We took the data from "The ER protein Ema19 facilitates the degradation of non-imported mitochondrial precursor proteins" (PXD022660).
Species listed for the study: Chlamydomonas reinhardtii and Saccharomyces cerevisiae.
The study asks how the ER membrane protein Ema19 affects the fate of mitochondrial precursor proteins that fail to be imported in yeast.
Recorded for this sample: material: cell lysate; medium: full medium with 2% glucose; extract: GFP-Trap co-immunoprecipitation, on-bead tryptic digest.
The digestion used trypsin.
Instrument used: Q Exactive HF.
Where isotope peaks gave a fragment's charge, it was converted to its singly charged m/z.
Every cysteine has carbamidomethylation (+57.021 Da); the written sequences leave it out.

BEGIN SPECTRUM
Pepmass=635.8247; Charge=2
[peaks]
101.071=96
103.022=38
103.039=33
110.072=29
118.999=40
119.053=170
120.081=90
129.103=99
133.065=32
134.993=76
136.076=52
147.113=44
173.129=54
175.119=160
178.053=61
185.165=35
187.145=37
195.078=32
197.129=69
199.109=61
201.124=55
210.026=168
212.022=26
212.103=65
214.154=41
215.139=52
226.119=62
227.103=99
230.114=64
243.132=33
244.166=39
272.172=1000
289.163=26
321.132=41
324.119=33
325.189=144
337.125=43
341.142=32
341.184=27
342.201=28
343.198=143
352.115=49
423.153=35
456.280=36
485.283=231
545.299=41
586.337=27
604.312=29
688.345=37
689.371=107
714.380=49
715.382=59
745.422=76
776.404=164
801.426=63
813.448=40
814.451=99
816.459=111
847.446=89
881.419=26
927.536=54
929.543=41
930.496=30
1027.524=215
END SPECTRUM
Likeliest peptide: [Carbamyl]-TVPELGEFHAK
Confidence in the match: uncertain
Precursor neutral mass: 1269.635 Da
Ions assigned: immonium H = 110.072, immonium F = 120.081, y1-H2O = 129.103, y1 = 147.113, y2-NH3 = 201.124, b2-H2O = 226.119, b3 = 341.184, y6 = 688.345, y7 = 801.426, y9 = 1027.524